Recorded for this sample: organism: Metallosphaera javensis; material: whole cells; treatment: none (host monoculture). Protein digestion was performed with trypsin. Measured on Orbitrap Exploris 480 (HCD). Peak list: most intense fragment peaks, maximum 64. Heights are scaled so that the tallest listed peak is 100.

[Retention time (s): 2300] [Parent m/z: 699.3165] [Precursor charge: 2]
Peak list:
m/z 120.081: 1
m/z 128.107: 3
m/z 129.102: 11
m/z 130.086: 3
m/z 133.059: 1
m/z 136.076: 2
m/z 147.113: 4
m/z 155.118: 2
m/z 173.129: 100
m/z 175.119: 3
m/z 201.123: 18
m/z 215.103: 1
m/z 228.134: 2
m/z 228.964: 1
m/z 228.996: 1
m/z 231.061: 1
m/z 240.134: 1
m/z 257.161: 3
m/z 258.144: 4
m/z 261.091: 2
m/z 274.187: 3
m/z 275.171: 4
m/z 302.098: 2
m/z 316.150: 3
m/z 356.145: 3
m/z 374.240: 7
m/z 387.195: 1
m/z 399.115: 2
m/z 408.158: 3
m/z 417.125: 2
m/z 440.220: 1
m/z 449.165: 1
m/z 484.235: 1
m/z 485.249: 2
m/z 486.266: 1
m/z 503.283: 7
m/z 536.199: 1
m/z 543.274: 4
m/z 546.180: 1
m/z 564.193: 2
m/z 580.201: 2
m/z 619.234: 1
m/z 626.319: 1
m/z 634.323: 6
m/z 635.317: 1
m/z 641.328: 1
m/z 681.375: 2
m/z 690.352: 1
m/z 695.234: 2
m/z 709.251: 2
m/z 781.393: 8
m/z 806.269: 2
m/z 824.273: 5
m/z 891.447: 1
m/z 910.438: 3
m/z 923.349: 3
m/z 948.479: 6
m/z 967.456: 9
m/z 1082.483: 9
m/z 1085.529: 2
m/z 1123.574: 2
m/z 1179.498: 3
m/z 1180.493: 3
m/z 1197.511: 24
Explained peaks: [(120.081, "F immonium"), (129.102, "y1-H2O"), (130.086, "y1-NH3"), (147.113, "y1"), (173.129, "a2"), (201.123, "b2"), (215.103, "VD internal"), (228.134, "VQ internal"), (231.061, "DN(+0.98) internal"), (257.161, "y2-H2O"), (258.144, "y2-NH3"), (261.091, "ME internal"), (275.171, "y2"), (302.098, "N(+0.98)GE internal"), (316.150, "b3"), (374.240, "y3"), (408.158, "EFM internal"), (417.125, "DN(+0.98)GE internal"), (449.165, "N(+0.98)GEF internal"), (484.235, "y8++"), (503.283, "y4"), (634.323, "y5"), (781.393, "y6"), (910.438, "y7"), (967.456, "y8"), (1082.483, "y9"), (1179.498, "y10-H2O"), (1180.493, "y10-NH3"), (1197.511, "y10")]
Call: TVDN(+0.98)GEFMEVQK
Est. probability: 0.99
Modified residues: deamidation on N4
Formula: C59H92N14O23S
Monoisotopic mass: 1396.6180 Da
Bonds covered: 10 of 11
Observed mass: 1396.618 Da
Order not shown by the fragments: T1-V2